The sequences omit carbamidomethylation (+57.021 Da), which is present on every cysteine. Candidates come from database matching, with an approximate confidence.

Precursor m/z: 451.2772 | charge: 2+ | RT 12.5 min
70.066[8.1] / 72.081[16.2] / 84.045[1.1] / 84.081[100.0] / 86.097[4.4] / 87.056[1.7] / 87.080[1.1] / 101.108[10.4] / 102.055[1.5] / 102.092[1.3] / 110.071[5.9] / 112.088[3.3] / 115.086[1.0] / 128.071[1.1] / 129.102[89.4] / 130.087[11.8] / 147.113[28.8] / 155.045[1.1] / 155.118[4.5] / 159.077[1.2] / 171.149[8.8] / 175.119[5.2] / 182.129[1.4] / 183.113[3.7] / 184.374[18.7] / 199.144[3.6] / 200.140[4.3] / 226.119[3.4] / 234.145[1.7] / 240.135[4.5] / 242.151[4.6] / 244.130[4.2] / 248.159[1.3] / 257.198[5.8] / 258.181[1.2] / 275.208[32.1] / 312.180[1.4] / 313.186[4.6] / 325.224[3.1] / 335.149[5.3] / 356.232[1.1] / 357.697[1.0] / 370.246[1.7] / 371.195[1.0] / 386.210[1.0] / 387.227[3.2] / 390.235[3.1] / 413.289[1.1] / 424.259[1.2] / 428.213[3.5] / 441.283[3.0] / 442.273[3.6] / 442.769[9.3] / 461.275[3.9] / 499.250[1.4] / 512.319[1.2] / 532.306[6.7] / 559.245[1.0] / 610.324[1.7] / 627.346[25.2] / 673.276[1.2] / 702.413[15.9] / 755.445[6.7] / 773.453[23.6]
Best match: KAGLAADKK (secure, 99%)
Modifications: none
Monoisotopic mass: 900.5393 Da
Error: +0.6 ppm
Intensity explained: 78%
Cleavages seen: 7 of 8
Protein: Cytoskeleton-associated protein 5 (CKAP5, Q14008)
Protein positions: 504-512
Precursor neutral mass: 900.540 Da
What each peak is: 84.08: K-NH3 immonium | 86.10: L/I immonium | 101.11: a1 | 129.10: y1-H2O | 130.09: y1-NH3 | 147.11: y1 | 182.13: b2-H2O | 183.11: b2-NH3 | 200.14: b2 | 240.14: b3-NH3 | 242.15: int. AGL | 257.20: y2-H2O | 258.18: y2-NH3 | 275.21: y2 | 313.19: int. AGLA | 370.25: b4 | 371.20: int. LAAD | 387.23: y8 2+ | 390.24: y3 | 413.29: a5 | 424.26: b5-NH3 | 441.28: b5 | 442.27: p-H2O 2+ | 442.77: p-NH3 2+ | 461.28: y4 | 512.32: b6 | 532.31: y5 | 610.32: b7-NH3 | 627.35: b7 | 702.41: y7 | 755.45: b8 | 773.45: y8

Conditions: Species: Homo sapiens. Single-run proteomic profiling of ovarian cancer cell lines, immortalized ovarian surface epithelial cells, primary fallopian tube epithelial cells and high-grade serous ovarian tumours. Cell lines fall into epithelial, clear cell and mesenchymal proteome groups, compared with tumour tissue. The sample: material: high-grade serous ovarian tumour tissue; clinical group: high-grade serous ovarian cancer. Protein cleavage by trypsin. Fragmentation was carried out by HCD.